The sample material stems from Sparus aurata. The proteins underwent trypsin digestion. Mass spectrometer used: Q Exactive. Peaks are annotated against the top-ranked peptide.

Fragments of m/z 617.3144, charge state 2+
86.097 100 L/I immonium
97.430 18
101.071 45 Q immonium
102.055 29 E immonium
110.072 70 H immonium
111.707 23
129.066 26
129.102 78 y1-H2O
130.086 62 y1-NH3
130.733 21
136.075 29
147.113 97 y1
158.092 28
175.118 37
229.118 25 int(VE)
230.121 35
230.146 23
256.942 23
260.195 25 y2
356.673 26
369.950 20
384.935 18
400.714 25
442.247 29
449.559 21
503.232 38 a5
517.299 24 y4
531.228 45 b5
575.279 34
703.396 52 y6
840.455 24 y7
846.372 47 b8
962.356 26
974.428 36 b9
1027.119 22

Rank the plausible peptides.
[-17.0265]-QPGQHSVEQLK
How sure: firm
Could also be: none

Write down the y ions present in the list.
y1, y2, y4, y6 and y7.

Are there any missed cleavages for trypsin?
No.